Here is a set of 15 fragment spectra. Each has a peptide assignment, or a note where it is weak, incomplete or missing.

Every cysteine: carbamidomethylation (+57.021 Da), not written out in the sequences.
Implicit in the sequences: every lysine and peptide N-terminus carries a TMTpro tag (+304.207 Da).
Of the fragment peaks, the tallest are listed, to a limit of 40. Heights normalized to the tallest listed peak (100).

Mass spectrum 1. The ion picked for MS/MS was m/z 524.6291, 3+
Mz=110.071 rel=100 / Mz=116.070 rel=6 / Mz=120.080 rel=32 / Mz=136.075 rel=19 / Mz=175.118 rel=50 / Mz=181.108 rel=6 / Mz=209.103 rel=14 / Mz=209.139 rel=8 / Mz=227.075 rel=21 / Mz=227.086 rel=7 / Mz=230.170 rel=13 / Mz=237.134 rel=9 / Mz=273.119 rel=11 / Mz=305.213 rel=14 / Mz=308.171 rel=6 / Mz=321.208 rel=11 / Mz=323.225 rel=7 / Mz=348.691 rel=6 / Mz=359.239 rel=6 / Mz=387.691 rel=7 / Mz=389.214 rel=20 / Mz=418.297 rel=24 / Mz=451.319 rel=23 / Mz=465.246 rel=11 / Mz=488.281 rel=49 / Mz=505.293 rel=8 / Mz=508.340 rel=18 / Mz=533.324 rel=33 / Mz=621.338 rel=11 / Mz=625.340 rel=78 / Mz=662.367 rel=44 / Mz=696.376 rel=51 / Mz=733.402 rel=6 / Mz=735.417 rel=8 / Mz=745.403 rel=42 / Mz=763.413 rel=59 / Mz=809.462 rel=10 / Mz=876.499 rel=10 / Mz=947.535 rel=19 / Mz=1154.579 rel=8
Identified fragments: {"110.071": "H immonium", "175.118": "y1", "181.108": "int. AH-CO", "209.103": "int. AH", "209.139": "int. HV-CO", "237.134": "int. HV", "273.119": "y2-NH3", "305.213": "intact tag", "308.171": "int. AHV", "348.691": "y6²⁺", "389.214": "y3", "418.297": "b1", "488.281": "y4", "533.324": "b2", "625.340": "y5", "662.367": "b3", "696.376": "y6", "735.417": "a4", "745.403": "b4-H2O", "763.413": "b4", "809.462": "y7", "876.499": "b5", "947.535": "b6", "1154.579": "y10"}
Sequence: IDETIAHVVDR
Certainty: confident, 99%
Elemental formula: C62[13C]7H115N17[15N]2O22

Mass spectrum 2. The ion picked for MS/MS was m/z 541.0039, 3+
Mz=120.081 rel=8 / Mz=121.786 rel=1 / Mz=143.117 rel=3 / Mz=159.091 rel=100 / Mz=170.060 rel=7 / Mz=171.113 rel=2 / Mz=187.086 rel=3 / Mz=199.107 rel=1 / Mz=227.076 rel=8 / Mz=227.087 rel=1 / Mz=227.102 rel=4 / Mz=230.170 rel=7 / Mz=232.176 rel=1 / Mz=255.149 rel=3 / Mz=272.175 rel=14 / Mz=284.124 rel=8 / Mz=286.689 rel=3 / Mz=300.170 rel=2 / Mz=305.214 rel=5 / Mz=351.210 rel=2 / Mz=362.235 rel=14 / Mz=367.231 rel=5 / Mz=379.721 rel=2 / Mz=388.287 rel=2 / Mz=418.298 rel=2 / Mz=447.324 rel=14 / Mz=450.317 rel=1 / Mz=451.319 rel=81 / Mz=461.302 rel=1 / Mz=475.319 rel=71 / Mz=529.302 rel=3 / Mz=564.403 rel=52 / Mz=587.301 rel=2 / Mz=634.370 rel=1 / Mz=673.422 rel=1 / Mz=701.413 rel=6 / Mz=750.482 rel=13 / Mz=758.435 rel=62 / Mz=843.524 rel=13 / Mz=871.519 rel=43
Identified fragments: {"143.117": "int. GL-CO", "159.091": "W immonium", "171.113": "int. GL", "199.107": "int. PE-CO", "227.102": "int. PE", "272.175": "int. LW-CO", "284.124": "int. PEG", "300.170": "int. LW", "305.214": "intact tag", "362.235": "b1", "367.231": "y3-NH3²⁺", "447.324": "a2", "451.319": "y1", "475.319": "b2", "564.403": "y2", "673.422": "a4", "701.413": "b4", "750.482": "y3", "758.435": "b5", "843.524": "a6", "871.519": "b6"}
Sequence: GIPEGLWIK
Certainty: confident, 99%
Elemental formula: C65[13C]14H127N13[15N]4O18

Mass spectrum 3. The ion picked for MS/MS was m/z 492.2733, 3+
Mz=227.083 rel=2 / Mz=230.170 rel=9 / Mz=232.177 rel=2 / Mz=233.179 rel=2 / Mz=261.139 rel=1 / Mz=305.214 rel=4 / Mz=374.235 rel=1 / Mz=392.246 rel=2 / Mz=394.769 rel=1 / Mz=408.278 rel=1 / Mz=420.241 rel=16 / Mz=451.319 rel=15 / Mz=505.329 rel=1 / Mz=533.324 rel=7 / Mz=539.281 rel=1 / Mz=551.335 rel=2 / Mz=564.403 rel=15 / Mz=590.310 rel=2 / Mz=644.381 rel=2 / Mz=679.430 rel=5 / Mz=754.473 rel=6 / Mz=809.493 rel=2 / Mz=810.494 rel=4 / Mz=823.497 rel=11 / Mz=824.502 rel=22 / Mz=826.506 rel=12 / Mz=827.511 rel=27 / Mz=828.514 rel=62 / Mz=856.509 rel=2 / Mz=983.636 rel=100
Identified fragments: {"305.214": "intact tag", "392.246": "b1", "451.319": "y1", "539.281": "b2", "564.403": "y2", "590.310": "b3-CH4SO"}
Sequence: SM[+15.9949]DQEIK
Certainty: fairly confident, 90%
Elemental formula: C50[13C]14H109N11[15N]4O21S

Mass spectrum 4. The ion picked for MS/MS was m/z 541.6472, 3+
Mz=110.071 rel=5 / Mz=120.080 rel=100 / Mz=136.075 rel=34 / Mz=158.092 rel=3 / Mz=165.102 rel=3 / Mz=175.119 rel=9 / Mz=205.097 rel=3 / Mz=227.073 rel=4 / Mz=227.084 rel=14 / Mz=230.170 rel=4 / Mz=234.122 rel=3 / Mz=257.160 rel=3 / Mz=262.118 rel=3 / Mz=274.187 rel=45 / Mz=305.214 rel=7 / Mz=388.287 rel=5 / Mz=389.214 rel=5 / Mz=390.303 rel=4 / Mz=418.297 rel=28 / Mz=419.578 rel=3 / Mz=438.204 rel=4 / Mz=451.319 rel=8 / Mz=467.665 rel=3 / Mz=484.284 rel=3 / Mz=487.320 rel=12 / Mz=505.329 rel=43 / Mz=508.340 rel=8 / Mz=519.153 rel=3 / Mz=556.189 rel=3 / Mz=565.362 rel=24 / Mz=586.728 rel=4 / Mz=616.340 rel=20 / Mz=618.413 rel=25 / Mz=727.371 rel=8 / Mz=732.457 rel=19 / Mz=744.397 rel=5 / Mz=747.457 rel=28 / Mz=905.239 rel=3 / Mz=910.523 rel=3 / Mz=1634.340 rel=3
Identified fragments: {"120.080": "F immonium", "158.092": "y1-NH3", "175.119": "y1", "234.122": "int. NF-CO", "257.160": "y2-NH3", "262.118": "int. NF", "274.187": "y2", "305.214": "intact tag", "389.214": "y3", "390.303": "a1", "418.297": "b1", "484.284": "y4-H2O", "487.320": "b2-H2O", "505.329": "b2", "616.340": "y5", "618.413": "b3", "727.371": "y6-NH3", "732.457": "b4", "744.397": "y6"}
Sequence: LSLNFQNIDVR
Certainty: fairly confident, 90%
Elemental formula: C66[13C]7H120N18[15N]2O21

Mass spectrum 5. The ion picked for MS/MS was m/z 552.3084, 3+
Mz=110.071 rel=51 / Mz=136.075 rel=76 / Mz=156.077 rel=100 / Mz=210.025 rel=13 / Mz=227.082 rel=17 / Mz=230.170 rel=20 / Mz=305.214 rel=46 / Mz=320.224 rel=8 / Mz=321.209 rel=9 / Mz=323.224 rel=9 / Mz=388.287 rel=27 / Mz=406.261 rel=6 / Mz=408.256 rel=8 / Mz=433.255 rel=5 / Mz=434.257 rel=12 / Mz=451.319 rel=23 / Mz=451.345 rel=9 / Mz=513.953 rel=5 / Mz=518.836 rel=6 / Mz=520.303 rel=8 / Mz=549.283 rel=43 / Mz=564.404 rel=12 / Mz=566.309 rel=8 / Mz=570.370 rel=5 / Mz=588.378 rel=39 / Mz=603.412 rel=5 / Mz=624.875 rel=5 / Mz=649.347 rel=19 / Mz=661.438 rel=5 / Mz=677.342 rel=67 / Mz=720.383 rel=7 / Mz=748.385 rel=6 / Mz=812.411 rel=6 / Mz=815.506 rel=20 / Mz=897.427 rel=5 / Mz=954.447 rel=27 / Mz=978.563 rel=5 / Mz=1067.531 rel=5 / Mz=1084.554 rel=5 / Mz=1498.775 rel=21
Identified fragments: {"110.071": "H immonium", "136.075": "Y immonium", "156.077": "y1", "305.214": "intact tag", "406.261": "a1", "408.256": "y5²⁺", "434.257": "b1", "549.283": "b2", "570.370": "y2-H2O", "588.378": "y2", "603.412": "int. GLK", "649.347": "a3", "677.342": "b3", "815.506": "y5", "897.427": "b5", "954.447": "b6", "978.563": "y6", "1067.531": "b7"}
Sequence: EDQYGGLKH
Certainty: confident, 99%
Elemental formula: C61[13C]14H117N15[15N]4O22

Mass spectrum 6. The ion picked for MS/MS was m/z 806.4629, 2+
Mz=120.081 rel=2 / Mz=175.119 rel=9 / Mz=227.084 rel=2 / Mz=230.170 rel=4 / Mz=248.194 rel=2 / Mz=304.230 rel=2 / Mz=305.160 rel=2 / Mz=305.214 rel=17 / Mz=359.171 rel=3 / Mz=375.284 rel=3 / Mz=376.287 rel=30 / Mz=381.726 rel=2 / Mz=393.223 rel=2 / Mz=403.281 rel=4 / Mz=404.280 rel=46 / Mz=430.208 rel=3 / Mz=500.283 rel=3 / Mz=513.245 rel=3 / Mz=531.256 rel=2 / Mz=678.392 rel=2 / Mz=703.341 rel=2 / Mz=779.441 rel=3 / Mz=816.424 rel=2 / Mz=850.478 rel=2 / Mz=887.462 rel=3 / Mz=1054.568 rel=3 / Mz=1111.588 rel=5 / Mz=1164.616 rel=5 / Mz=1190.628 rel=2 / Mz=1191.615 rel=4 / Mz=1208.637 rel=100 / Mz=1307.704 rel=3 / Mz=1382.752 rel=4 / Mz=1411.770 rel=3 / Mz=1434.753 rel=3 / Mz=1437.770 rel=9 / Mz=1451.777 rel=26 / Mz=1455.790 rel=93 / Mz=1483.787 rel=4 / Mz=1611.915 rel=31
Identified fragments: {"120.081": "F immonium", "175.119": "y1", "305.160": "y2-NH3", "305.214": "intact tag", "359.171": "int. PGGF", "376.287": "a1", "393.223": "y3", "404.280": "b1", "430.208": "int. PGGFA", "531.256": "int. PGGFAT", "678.392": "y6", "779.441": "y7", "850.478": "y8", "1054.568": "y10", "1111.588": "y11", "1190.628": "y12-H2O", "1191.615": "y12-NH3", "1208.637": "y12", "1611.915": "precursor"}
Sequence: VPGGFATTALAFR
Certainty: confident, 99%
Elemental formula: C69[13C]7H119N17[15N]2O19

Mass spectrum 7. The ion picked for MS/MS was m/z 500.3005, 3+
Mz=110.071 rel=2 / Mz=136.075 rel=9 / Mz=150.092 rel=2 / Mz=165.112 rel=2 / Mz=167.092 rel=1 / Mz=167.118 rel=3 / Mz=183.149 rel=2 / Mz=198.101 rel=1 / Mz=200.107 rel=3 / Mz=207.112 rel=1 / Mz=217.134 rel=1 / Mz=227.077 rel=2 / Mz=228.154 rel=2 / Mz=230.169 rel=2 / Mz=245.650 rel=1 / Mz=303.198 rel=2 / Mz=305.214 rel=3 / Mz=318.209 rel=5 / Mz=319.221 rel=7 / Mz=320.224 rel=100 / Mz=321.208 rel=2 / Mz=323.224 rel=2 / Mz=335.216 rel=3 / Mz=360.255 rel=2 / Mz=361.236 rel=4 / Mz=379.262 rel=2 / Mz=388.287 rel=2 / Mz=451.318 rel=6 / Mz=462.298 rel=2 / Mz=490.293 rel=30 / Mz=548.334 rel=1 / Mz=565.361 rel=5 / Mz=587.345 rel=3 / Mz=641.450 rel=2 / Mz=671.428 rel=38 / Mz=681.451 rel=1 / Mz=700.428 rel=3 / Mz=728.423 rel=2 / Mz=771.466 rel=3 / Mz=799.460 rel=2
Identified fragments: {"136.075": "Y immonium", "305.214": "intact tag", "451.318": "y1", "462.298": "a2", "490.293": "b2", "548.334": "y2-NH3", "565.361": "y2", "587.345": "b3", "700.428": "b4", "728.423": "y3", "771.466": "b5", "799.460": "y4"}
Sequence: GQPLAYNK
Certainty: confident, 99%
Elemental formula: C56[13C]14H113N13[15N]4O18

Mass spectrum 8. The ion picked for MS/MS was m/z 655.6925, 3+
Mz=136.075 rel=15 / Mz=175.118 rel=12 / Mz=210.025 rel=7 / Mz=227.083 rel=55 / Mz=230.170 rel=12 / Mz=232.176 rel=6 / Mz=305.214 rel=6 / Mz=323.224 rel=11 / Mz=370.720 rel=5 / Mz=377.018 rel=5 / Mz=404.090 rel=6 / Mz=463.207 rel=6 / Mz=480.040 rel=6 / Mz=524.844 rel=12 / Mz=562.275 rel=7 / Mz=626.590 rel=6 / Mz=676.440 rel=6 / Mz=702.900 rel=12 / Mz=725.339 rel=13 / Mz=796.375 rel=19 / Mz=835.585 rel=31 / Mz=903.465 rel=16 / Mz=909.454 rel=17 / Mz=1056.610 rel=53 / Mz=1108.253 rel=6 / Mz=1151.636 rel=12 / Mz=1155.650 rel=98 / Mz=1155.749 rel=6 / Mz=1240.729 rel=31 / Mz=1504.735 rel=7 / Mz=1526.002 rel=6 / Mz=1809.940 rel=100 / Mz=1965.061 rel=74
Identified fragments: {"136.075": "Y immonium", "175.118": "y1", "305.214": "intact tag", "370.720": "b5-NH3²⁺", "463.207": "y4", "562.275": "y5", "725.339": "y6", "796.375": "y7", "909.454": "y8", "1056.610": "b8", "1240.729": "b10", "1965.061": "precursor"}
Sequence: RPGAAALDLAYVACGR
Certainty: fairly confident, 90%
Elemental formula: C79[13C]7H142N24[15N]2O24S

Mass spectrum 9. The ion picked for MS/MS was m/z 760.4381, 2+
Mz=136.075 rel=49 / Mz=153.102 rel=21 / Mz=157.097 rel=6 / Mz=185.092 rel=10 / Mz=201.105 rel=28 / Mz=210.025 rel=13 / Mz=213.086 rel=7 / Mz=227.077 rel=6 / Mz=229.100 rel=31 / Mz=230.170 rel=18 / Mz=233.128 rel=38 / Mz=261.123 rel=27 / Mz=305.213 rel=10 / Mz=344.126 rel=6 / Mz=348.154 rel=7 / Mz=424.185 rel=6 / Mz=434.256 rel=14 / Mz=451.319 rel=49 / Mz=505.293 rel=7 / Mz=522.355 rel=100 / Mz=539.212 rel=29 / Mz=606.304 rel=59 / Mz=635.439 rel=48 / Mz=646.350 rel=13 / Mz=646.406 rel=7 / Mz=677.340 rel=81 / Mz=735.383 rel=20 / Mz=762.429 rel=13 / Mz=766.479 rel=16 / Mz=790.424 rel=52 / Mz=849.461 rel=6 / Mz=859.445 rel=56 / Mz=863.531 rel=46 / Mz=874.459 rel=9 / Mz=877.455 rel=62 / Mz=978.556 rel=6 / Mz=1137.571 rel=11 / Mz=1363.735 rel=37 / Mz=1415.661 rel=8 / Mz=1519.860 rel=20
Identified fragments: {"305.213": "intact tag", "646.350": "y6", "646.406": "b3", "874.459": "y8", "1519.860": "precursor"}
Sequence: LIDIDIETAGR
Certainty: tentative, 60%

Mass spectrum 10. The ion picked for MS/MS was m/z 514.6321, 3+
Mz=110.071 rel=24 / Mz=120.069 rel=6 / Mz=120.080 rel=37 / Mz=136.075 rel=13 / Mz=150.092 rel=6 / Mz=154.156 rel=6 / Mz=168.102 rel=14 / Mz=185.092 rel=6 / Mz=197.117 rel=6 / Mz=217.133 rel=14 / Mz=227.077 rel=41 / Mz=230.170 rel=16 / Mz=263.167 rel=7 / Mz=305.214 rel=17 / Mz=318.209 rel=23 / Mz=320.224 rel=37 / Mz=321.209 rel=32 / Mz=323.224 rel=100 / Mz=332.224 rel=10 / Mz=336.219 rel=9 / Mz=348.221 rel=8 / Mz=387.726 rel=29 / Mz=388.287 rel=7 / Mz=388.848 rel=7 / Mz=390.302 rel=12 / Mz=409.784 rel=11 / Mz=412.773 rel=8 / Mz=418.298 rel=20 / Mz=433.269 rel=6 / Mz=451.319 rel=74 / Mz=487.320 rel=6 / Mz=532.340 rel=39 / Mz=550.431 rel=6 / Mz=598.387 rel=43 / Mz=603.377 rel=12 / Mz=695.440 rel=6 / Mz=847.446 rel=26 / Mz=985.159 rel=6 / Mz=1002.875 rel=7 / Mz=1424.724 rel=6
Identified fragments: {"120.080": "F immonium", "305.214": "intact tag", "348.221": "y3²⁺", "390.302": "a1", "418.298": "b1", "451.319": "y1", "532.340": "b2", "598.387": "y2", "603.377": "b3", "695.440": "y3", "847.446": "b5"}
Sequence: INAEDPFK
Certainty: confident, 99%
Elemental formula: C58[13C]14H114N12[15N]4O20

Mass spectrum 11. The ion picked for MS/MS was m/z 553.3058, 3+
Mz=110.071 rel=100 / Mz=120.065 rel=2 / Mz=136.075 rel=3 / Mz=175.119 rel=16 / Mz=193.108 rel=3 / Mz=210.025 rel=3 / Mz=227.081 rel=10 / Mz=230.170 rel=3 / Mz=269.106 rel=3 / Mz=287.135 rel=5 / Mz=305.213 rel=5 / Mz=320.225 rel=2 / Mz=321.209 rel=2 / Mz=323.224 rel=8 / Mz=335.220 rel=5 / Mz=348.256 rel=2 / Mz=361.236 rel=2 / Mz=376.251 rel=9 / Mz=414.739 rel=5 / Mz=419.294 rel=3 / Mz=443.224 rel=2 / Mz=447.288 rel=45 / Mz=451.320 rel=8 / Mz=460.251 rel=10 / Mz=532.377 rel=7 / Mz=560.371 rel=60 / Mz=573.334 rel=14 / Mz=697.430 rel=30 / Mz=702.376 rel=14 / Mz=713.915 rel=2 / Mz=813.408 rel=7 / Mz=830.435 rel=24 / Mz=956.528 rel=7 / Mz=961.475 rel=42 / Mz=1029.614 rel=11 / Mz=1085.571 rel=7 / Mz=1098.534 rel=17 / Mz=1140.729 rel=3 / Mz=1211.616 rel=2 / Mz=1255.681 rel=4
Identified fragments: {"110.071": "H immonium", "175.119": "y1", "269.106": "int. HM", "287.135": "y2-NH3", "305.213": "intact tag", "348.256": "a1", "376.251": "b1", "414.739": "b5²⁺", "419.294": "a2", "443.224": "y4-NH3", "447.288": "b2", "460.251": "y4", "532.377": "a3", "560.371": "b3", "573.334": "y5", "697.430": "b4", "702.376": "y6", "813.408": "y7-NH3", "830.435": "y7", "956.528": "b6", "961.475": "y8", "1085.571": "b7", "1098.534": "y9", "1211.616": "y10", "1255.681": "b9"}
Sequence: AAIHMQEIGVER
Certainty: confident, 99%
Elemental formula: C65[13C]7H121N19[15N]2O21S

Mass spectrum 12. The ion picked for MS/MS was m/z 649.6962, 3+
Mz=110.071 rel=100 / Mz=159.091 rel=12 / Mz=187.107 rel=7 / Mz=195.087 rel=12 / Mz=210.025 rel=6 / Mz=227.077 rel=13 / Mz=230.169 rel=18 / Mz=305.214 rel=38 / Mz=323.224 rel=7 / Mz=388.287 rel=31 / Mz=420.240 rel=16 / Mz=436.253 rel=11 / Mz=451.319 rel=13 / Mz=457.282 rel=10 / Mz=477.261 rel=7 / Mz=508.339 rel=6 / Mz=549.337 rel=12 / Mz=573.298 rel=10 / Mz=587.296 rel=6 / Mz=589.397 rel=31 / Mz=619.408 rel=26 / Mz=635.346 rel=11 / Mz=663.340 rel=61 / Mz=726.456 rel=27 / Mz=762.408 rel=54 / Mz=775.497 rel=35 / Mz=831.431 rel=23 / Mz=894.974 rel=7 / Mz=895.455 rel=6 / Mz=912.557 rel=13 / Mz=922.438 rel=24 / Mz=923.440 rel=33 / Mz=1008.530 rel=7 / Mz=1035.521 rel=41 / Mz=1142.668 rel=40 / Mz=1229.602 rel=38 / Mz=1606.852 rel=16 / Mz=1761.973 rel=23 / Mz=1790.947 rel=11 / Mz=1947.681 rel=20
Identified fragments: {"110.071": "H immonium", "159.091": "W immonium", "187.107": "y2", "195.087": "int. HG", "305.214": "intact tag", "420.240": "b1", "477.261": "b2", "589.397": "int. GVK", "619.408": "y3", "635.346": "a3", "663.340": "b3", "726.456": "int. HGVK", "762.408": "b4", "775.497": "y5", "912.557": "y6", "922.438": "b5", "1035.521": "b6", "1229.602": "b8"}
Sequence: DGWVCLHGVKPA
Certainty: confident, 99%
Elemental formula: C76[13C]14H141N19[15N]4O22S

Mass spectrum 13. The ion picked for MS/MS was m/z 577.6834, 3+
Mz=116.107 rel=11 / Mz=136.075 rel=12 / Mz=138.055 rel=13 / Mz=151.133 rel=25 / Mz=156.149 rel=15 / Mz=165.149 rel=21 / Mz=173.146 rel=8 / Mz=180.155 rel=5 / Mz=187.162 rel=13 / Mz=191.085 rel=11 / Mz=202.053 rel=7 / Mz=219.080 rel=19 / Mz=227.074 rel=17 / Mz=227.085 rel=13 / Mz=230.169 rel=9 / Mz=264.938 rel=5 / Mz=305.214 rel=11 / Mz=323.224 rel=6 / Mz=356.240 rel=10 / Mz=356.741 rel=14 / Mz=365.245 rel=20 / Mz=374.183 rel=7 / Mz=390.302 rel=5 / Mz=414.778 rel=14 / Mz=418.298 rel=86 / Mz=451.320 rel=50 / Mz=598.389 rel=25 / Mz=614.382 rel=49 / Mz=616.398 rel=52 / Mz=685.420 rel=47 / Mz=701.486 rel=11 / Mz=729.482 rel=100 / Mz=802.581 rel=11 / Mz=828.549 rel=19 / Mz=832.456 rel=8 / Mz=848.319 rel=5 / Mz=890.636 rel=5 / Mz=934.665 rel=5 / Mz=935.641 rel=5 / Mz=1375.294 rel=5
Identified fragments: {"136.075": "Y immonium", "191.085": "int. AM[+15.9949]-CO", "219.080": "int. AM[+15.9949]", "305.214": "intact tag", "390.302": "a1", "418.298": "b1", "451.320": "y1", "598.389": "b3-H2O", "614.382": "y2", "616.398": "b3", "685.420": "y3", "701.486": "a4", "729.482": "b4", "828.549": "b5", "832.456": "y4"}
Sequence: LPTLVAM[+15.9949]AYK
Certainty: confident, 99%
Elemental formula: C68[13C]14H137N13[15N]4O20S

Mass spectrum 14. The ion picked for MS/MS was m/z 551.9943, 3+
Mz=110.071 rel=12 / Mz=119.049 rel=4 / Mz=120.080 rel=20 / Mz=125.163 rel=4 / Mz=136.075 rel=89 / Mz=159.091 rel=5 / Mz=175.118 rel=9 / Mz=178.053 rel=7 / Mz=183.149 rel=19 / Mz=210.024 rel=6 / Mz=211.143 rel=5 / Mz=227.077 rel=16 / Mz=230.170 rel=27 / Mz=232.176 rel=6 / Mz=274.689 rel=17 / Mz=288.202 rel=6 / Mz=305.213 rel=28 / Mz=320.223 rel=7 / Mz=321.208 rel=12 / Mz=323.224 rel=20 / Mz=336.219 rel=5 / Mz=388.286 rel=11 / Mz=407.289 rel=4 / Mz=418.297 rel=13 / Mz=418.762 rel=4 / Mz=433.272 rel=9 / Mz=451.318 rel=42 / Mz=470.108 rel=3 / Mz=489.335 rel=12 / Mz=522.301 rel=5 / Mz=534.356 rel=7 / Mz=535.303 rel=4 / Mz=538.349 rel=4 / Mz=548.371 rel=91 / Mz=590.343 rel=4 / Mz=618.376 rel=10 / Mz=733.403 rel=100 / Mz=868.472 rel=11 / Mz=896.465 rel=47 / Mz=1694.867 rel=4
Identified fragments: {"136.075": "Y immonium", "183.149": "int. PL-CO", "211.143": "int. PL", "274.689": "y2²⁺", "305.213": "intact tag", "418.297": "b1", "451.318": "y1", "489.335": "b2", "548.371": "y2", "618.376": "b3", "733.403": "b4", "868.472": "a5", "896.465": "b5"}
Sequence: LAEDYPLPK
Certainty: confident, 99%
Elemental formula: C65[13C]14H126N12[15N]4O21

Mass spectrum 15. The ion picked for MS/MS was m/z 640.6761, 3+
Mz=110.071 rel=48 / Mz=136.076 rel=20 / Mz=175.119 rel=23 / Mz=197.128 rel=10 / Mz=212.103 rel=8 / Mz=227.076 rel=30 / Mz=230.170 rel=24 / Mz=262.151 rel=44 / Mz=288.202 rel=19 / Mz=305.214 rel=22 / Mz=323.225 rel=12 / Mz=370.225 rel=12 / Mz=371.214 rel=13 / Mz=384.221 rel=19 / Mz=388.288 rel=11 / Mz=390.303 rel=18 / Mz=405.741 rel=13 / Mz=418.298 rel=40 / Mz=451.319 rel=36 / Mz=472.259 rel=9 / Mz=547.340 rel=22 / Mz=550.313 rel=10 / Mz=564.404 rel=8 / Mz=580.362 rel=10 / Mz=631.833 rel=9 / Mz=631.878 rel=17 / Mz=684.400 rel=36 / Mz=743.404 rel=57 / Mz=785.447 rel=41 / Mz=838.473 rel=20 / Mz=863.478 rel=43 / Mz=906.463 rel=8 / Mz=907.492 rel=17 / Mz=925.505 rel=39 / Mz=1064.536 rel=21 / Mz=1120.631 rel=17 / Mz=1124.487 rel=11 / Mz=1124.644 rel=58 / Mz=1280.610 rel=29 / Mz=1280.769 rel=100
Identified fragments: {"110.071": "H immonium", "136.076": "Y immonium", "175.119": "y1", "197.128": "int. PV", "262.151": "y2", "305.214": "intact tag", "384.221": "b4-H2O²⁺", "390.303": "a1", "418.298": "b1", "472.259": "b6²⁺", "547.340": "b2", "684.400": "b3", "743.404": "y7", "785.447": "b4", "838.473": "b5-H2O", "906.463": "y8", "925.505": "b6-H2O", "1064.536": "y10"}
Sequence: IEHTASAYPVVADSR
Certainty: confident, 99%
Elemental formula: C78[13C]7H135N21[15N]2O27

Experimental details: Digestion protease: trypsin. MS/MS acquired on Orbitrap Exploris 480. Charge deconvolution was applied to those fragments whose charge was readable.